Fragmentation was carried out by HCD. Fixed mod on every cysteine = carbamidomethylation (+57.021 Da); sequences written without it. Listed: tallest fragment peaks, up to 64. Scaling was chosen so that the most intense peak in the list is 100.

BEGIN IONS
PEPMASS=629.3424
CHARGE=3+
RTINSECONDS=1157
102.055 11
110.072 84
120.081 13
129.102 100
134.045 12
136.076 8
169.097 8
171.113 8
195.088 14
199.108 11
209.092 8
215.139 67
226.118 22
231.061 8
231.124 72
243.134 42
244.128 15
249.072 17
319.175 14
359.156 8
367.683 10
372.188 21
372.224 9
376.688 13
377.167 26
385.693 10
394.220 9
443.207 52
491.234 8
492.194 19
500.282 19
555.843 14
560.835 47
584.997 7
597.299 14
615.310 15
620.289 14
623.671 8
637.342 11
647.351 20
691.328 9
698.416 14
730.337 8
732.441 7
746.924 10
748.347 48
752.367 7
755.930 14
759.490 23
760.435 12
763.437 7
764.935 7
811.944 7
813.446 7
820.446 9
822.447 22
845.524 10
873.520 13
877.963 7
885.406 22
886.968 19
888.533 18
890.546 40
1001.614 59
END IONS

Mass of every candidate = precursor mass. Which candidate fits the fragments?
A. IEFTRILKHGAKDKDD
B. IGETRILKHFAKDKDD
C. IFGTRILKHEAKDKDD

Option A: IEFTRILKHGAKDKDD. Looking at matched b and y ions, we get 16 for A, 8 for B and 8 for C.

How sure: 0.99
Explained peaks: 102.055 immonium E | 110.072 immonium H | 120.081 immonium F | 134.045 y_1 | 195.088 internal HG | 215.139 a_2 | 231.061 y_2-H2O | 243.134 b_2 | 244.128 internal KD | 249.072 y_2 | 359.156 y_3-H2O | 372.188 b_3-H2O | 372.224 internal KDK | 377.167 y_3 | 394.220 internal KHGA | 443.207 y_8^2 | 492.194 y_4 | 560.835 b_9-H2O^2 | 620.289 y_5 | 623.671 precursor-NH3^3 | 647.351 b_5 | 691.328 y_6 | 730.337 y_7-H2O | 732.441 a_6 | 746.924 b_13-NH3^2 | 748.347 y_7 | 760.435 b_6 | 813.446 y_14-H2O^2 | 822.447 y_14^2 | 845.524 a_7 | 873.520 b_7 | 877.963 y_15-H2O^2 | 885.406 y_8 | 886.968 y_15^2 | 1001.614 b_8